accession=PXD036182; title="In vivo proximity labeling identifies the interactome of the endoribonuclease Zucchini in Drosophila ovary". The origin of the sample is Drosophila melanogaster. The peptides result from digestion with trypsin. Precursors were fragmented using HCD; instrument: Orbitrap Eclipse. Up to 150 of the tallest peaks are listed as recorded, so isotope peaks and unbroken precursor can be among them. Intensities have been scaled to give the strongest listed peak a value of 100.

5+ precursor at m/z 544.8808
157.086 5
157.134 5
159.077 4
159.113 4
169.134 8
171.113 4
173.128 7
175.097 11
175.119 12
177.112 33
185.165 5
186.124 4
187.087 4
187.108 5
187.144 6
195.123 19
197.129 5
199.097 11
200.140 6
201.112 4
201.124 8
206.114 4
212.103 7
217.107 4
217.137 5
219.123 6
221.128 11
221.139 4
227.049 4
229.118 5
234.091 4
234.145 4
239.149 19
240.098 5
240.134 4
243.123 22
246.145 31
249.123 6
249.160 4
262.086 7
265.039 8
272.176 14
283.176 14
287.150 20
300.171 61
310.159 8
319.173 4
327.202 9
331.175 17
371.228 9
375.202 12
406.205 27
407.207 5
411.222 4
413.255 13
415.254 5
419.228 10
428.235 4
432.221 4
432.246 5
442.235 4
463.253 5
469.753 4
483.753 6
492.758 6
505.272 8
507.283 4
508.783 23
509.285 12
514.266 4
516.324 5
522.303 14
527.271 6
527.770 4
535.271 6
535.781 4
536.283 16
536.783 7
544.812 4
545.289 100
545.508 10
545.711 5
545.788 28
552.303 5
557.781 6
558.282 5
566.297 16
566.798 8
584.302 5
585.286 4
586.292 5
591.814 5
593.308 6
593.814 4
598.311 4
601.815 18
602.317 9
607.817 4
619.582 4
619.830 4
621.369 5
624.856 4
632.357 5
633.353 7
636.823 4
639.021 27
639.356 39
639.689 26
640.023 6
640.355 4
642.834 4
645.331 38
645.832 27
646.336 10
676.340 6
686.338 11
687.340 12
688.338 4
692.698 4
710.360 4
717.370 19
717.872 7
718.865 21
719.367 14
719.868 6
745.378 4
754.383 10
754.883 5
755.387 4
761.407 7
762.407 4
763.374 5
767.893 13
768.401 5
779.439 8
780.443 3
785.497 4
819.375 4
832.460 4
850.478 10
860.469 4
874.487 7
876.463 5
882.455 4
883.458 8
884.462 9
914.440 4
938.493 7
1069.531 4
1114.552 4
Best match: FEGHTKDVLSVAFSADNRQIVSGSR
P(correct): 90%
Could also be: none close
Precursor error: -0.1 ppm
Share of listed intensity explained: 25%
Backbone bonds with an ion: 13 of 24
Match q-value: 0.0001
Protein's organism: Drosophila melanogaster
Measured neutral mass: 2719.368 Da
Fragment assignments:
175.119,y1
249.123,a2
319.173,y3
371.228,int. LSVA
406.205,y4
407.207,y4 iso1
505.272,y5
508.783,y9++
509.285,y9++ iso1
514.266,b9++
536.283,y15+++
557.781,b10++
558.282,b10++ iso1
566.297,y10++
566.798,y10++ iso1
593.308,y11-NH3++
593.814,y11-NH3++ iso1
598.311,b11-H2O++
601.815,y11++
602.317,y11++ iso1
636.823,y12-NH3++
642.834,b12++
645.331,y12++
645.832,y12++ iso1
646.336,y12++ iso2
718.865,y13++
719.367,y13++ iso1
719.868,y13++ iso2
745.378,y14-H2O++
754.383,y14++
754.883,y14++ iso1
755.387,y14++ iso2
914.440,b8
1114.552,b10